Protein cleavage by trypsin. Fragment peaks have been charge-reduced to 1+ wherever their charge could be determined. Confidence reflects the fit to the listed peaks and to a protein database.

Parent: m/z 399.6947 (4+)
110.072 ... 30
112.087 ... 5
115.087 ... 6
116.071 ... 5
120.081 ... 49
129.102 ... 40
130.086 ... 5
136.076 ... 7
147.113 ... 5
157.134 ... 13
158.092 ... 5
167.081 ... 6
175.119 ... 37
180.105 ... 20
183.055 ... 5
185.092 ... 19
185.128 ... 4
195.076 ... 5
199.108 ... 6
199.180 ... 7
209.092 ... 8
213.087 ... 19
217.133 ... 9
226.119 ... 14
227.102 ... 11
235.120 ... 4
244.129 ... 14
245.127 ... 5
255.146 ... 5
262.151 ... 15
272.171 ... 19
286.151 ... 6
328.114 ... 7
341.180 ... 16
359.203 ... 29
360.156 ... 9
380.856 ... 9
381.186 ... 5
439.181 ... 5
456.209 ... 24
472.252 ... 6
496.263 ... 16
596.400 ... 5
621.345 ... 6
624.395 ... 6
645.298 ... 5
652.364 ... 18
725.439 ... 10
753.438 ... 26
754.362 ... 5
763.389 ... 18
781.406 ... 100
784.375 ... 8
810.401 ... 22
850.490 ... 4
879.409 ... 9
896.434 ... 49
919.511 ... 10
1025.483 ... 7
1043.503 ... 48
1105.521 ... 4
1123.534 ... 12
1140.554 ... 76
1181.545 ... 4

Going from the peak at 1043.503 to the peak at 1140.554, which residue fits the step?
With a residue mass of 97.053, proline (P) matches the gap of 97.051.

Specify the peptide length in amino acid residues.
It has 13 residues.

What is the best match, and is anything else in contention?
1. KDPDPFDERHPSR (confidence 99%)

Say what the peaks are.
110.072 → imm. H
112.087 → imm. R-NH3
120.081 → imm. F
158.092 → y1-NH3
167.081 → PS-H2O internal
175.119 → y1
180.105 → y3²⁺
185.092 → PS internal
213.087 → DP internal
226.119 → b2-H2O
227.102 → b2-NH3
235.120 → HP internal
244.129 → b2
245.127 → y2-NH3
262.151 → y2
286.151 → ER internal
328.114 → DPD internal
341.180 → b3
359.203 → y3
360.156 → DPF internal
380.856 → y9³⁺
439.181 → b4-NH3
456.209 → b4
496.263 → y4
645.298 → PFDER internal
652.364 → y5
763.389 → y6-H2O
781.406 → y6
879.409 → y7-NH3
896.434 → y7
1025.483 → y8-H2O
1043.503 → y8
1123.534 → y9-NH3
1140.554 → y9

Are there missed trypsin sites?
Missed after K1 and R9; count 2.